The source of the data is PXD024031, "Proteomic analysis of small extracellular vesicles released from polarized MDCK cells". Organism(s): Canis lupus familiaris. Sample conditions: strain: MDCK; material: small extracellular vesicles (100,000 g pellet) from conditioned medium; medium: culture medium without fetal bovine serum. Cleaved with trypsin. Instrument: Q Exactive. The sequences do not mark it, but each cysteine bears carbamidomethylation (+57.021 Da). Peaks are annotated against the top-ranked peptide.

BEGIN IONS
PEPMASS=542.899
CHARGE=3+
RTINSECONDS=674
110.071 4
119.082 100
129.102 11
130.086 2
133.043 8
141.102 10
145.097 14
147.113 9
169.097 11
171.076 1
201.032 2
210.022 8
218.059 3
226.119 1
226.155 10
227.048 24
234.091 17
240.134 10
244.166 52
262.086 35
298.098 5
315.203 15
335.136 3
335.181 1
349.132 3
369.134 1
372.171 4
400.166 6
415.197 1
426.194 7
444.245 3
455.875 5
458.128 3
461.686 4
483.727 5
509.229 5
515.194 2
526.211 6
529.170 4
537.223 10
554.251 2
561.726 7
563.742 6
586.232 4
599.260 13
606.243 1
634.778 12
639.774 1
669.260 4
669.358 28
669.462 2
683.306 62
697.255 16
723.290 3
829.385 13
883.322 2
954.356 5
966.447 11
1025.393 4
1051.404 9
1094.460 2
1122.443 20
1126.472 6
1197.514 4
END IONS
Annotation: 110.071 (H immonium); 129.102 (y1-H2O); 130.086 (y1-NH3); 133.043 (C(cam) immonium); 141.102 (internal PA-CO); 147.113 (y1); 169.097 (internal PA); 226.119 (internal PQ); 226.155 (y2-H2O); 234.091 (a2); 240.134 (internal PAA); 244.166 (y2); 262.086 (b2); 298.098 (internal CH); 315.203 (y3); 335.181 (y6 2+); 369.134 (internal ACH); 400.166 (internal CPAA); 415.197 (y7 2+); 444.245 (y4); 455.875 (y12 3+); 458.128 (internal CHC); 483.727 (y8 2+); 515.194 (internal CPQE); 537.223 (p-NH3 3+); 563.742 (y9 2+); 599.260 (y10 2+); 634.778 (y11 2+); 669.358 (y6); 683.306 (y12 2+); 697.255 (internal PAACHC); 829.385 (y7); 966.447 (y8); 1126.472 (y9); 1197.514 (y10)
Top hit: TCPAACHCPQEAPK [confident, 99%]
Formula: C65H103N21O22S3 | Calculated monoisotopic mass: 1625.6749 Da | Matched intensity: 62% | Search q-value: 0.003 | Source protein: CCN family member 1 (CCN1, A0A8C0NHR9) | Location: 25-38 | Taxon: Canis lupus | Observed mass: 1625.675 Da | Residues the ladder does not order: T1-C2, P9-Q10